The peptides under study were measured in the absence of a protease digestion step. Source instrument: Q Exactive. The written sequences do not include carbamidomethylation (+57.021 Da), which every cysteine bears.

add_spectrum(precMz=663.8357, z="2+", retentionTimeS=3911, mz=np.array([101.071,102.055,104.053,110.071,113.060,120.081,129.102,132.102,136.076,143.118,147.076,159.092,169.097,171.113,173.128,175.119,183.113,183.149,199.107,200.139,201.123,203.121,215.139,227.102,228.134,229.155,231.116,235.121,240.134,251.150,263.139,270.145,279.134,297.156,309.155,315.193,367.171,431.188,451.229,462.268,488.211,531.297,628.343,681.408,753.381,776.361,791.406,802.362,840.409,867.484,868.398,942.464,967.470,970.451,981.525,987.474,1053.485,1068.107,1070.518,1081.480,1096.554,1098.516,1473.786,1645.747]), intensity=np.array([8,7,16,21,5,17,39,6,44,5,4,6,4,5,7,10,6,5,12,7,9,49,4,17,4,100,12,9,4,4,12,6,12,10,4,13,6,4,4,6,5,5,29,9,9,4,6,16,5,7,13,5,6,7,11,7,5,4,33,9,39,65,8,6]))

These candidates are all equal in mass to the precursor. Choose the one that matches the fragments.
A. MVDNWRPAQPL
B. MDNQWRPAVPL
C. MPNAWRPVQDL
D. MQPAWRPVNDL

A.

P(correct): 0.99
Fragment matches:
229.16 → y2
1098.52 → b9
203.12 → a2
1096.55 → y9
1070.52 → a9
802.36 → b6
104.05 → M immonium
231.12 → b2
981.53 → y8
297.16 → internal-PAQ
681.41 → y6
1081.48 → b9-NH3
101.07 → Q immonium
867.48 → y7
970.45 → b8
159.09 → W immonium
132.10 → y1
942.46 → a8
169.10 → internal-PA